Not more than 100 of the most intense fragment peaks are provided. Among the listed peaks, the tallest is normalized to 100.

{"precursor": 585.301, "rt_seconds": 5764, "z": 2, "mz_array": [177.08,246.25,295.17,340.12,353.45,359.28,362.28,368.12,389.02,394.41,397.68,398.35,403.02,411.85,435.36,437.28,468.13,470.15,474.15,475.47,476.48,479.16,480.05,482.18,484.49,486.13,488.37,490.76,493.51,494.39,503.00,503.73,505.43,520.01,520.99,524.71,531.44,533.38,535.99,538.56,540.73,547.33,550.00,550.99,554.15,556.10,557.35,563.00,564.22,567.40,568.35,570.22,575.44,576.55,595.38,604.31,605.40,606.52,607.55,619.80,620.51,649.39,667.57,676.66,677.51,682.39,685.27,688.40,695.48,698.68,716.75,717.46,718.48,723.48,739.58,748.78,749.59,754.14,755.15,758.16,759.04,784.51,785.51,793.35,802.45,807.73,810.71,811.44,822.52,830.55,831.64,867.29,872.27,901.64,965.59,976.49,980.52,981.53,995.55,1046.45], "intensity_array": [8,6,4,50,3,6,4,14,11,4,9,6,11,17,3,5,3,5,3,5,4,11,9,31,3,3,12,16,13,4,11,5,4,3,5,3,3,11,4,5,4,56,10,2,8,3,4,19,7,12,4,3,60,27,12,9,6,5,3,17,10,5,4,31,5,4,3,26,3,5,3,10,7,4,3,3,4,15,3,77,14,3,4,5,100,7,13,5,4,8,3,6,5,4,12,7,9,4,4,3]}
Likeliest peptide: (cam)-FYNLSEIAR
Confidence in the match: 85%
Competing matches: something unlisted (15%)
Modified residues: carbamidomethylation on the N-terminus
Elemental formula: C53H80N14O16
Calculated monoisotopic mass: 1168.5877 Da
Backbone bonds with an ion: 8 of 8
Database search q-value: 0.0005
Protein: Bacterial non-heme ferritin (ftnA, Q99SZ3)
Observed mass: 1168.587 Da
Stretches of unproven order: none
Assignments: 177.08 = a1+; 246.25 = y2+; 340.12 = a2+; 359.28 = y3+; 368.12 = b2+; 482.18 = b3+; 488.37 = y4+; 557.35 = y5-H2O+; 575.44 = y5+; 595.38 = b4+; 682.39 = b5+; 688.40 = y6+; 784.51 = y7-H2O+; 793.35 = b6-H2O+; 802.45 = y7+; 811.44 = b6+; 965.59 = y8+; 995.55 = b8+

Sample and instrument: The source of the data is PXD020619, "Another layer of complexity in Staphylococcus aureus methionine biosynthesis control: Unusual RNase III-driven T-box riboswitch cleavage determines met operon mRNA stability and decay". Sample from Staphylococcus aureus subsp. aureus str. Newman. Digest: trypsin. The peptide ions were fragmented by CID. Fragment tolerance: 0.5 m/z.